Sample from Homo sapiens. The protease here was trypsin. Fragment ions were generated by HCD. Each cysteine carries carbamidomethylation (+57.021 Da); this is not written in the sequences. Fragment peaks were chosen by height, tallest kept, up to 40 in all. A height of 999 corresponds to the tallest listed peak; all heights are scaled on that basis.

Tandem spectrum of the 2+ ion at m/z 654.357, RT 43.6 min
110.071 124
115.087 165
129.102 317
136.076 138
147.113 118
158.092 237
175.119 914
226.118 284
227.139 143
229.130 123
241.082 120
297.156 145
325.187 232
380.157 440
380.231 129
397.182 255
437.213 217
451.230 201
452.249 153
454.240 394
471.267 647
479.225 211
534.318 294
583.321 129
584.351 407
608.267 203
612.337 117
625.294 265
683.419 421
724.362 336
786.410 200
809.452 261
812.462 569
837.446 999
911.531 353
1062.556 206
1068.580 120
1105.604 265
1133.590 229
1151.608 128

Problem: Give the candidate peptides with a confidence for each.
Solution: (pyro)-QERVEVLPQAR (99%)

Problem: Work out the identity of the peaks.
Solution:
y(1)-NH3: 158.092
y(1): 175.119
PQ internal: 226.118
y(2)-NH3: 229.130
b(2): 241.082
PQA internal: 297.156
b(3)-NH3: 380.157
b(3): 397.182
y(4)-NH3: 454.240
y(4): 471.267
b(4)-NH3: 479.225
y(9)++: 534.318
y(5): 584.351
b(5)-NH3: 608.267
b(5): 625.294
y(6): 683.419
b(6): 724.362
a(7): 809.452
y(7): 812.462
b(7): 837.446
y(8): 911.531
b(9): 1062.556
a(10): 1105.604
b(10): 1133.590